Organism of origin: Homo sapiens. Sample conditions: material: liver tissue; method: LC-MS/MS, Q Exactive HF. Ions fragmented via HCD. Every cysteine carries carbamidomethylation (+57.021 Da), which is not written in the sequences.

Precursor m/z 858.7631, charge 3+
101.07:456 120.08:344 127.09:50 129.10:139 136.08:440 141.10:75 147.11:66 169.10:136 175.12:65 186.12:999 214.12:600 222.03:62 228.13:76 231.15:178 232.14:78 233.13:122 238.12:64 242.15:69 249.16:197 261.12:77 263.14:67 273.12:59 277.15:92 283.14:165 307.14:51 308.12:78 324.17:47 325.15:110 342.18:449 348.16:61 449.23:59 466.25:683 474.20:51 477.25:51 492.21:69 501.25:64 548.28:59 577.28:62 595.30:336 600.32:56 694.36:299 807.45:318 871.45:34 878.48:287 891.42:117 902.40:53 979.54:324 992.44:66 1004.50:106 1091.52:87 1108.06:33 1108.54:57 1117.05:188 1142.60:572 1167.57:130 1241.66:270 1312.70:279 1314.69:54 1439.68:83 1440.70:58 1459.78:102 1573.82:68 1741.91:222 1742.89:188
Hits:
1. NVQPYSGSPANFAVYTALVEPHGR: 0.99
Calculated monoisotopic mass: 2573.2663 Da; Share of listed intensity explained: 80%; Species: Homo sapiens; Order not shown by the fragments: N1-V2, P4-S8, P9-A10, P21-H22
Peak identities:
101.07	immonium Q
120.08	immonium F
136.08	immonium Y
141.10	int(PA-CO)
169.10	int(PA)
175.12	y1
186.12	a2
214.12	b2
228.13	int(VQ)
232.14	y2
233.13	int(PY-CO)
261.12	int(PY)
263.14	int(VY)
283.14	int(PAN)
308.12	int(YSG)
324.17	b3-H2O
325.15	b3-NH3
342.18	b3
348.16	int(PYS)
449.23	y4-NH3
466.25	y4
492.21	int(PYSGS)
501.25	int(PANFA)
577.28	y5-H2O
595.30	y5
694.36	y6
807.45	y7
871.45	y16²⁺
878.48	y8
979.54	y9
1108.06	y21-H2O²⁺
1108.54	y21-NH3²⁺
1117.05	y21²⁺
1142.60	y10
1241.66	y11
1312.70	y12
1459.78	y13
1573.82	y14
1741.91	y16